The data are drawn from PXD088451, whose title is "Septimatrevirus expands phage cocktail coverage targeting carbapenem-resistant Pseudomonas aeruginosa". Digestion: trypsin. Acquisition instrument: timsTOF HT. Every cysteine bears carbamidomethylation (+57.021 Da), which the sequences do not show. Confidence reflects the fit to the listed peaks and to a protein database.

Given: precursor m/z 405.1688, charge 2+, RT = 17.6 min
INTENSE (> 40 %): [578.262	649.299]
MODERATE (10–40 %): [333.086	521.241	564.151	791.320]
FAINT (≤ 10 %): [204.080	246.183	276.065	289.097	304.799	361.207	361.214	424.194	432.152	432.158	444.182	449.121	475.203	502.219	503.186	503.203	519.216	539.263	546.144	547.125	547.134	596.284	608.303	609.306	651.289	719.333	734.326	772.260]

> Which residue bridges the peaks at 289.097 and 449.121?
The separation is 160.024, consistent with cysteine (C) with carbamidomethylation at residue mass 160.031.

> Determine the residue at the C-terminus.
K (lysine).

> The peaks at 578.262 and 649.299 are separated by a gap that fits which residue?
A difference of 71.037 is observed; it matches alanine (A), residue mass 71.037.

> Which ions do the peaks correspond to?
y2 +VK = 246.183 | y3 +D = 361.207 | y4 +C = 521.241 | y5 +G = 578.262 | y6 +A = 649.299 | b3 +CAG = 289.097 | b4 +C = 449.121 | b5 +D = 564.151 | b5-H2O = 546.144 | a2 = 204.080 | int CD = 276.065 | int GCD = 333.086 | int GCDV = 432.158

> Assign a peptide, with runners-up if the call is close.
CAGCDVK
ID confidence: secure